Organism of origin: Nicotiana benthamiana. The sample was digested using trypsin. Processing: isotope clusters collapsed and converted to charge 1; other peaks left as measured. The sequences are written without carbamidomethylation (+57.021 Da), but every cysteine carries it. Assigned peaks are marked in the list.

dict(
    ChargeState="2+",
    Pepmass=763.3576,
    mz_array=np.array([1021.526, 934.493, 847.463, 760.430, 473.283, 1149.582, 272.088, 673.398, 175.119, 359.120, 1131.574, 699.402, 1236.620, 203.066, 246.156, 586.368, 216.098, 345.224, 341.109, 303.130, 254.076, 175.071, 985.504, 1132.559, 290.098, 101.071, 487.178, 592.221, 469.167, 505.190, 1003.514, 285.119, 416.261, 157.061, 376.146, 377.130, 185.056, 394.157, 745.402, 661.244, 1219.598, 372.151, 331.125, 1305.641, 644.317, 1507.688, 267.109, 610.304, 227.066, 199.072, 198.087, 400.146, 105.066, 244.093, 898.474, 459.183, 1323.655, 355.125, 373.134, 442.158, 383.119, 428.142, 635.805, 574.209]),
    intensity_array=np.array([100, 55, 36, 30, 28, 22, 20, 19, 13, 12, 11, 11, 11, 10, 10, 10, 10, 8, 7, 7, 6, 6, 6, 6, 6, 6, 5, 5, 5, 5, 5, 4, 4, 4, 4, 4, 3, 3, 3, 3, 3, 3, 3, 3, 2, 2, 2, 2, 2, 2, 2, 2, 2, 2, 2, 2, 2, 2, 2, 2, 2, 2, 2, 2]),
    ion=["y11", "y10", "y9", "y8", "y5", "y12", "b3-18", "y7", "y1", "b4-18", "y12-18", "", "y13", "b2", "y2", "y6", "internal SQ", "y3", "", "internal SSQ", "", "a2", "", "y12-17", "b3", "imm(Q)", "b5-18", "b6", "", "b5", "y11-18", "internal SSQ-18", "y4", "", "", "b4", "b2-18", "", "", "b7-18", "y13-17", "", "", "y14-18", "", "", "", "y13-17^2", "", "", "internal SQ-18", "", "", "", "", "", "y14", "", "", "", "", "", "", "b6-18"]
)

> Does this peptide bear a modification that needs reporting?
None to report.

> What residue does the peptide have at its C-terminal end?
Arginine, R.

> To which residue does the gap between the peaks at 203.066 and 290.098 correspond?
The two peaks differ by 87.032; this matches serine (S), residue mass 87.032.

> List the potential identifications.
DSSSQSSSSSLGAVAR (firm)

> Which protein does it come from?
Nuclear pore complex protein Nup155a (NbNup155a, W6JLG5), residues 443 to 458 (shared; other genes: 1).

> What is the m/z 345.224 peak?
The peak at m/z 345.224 is y3: the last 3 residues (VAR), charge 1+.

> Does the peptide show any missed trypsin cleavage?
None.

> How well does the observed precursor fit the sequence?
Theoretical m/z 763.3581; mass error -0.6 ppm.